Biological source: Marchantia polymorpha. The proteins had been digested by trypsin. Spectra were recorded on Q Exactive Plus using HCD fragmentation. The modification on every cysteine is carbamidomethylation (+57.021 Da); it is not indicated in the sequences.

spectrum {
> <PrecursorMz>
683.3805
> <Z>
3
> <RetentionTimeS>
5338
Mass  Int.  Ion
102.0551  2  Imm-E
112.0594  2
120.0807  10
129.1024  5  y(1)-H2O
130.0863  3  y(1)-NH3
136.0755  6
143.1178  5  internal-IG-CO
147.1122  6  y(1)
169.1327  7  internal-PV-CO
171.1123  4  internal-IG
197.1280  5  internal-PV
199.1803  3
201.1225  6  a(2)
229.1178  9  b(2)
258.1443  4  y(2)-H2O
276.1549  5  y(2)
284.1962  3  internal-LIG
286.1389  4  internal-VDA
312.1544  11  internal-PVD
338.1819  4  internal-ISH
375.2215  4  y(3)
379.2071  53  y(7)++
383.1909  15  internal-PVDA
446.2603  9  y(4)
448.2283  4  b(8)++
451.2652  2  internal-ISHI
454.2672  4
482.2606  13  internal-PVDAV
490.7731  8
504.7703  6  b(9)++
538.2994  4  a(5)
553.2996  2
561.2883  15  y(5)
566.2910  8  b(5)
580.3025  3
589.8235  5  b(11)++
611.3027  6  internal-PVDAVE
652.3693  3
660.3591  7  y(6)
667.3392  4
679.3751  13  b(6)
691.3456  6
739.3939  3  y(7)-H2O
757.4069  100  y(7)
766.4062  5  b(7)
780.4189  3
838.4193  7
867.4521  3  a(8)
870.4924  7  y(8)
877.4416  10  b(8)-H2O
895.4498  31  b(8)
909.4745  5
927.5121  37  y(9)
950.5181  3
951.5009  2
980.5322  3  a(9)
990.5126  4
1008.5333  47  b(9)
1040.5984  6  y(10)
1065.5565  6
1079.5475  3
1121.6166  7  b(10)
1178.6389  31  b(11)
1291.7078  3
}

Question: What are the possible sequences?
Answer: VEISHISELIGLPVDAVEK, 0.99

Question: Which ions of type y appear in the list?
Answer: y1, y2, y3, y4, y5, y6, y7, y8, y9 and y10.

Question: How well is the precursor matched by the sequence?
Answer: Theoretical m/z = 683.3807, thus error = -0.2 ppm.

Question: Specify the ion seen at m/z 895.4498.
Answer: At m/z 895.4498 the ion is b(8), which denotes the first 8 residues (VEISHISE), charge 1+.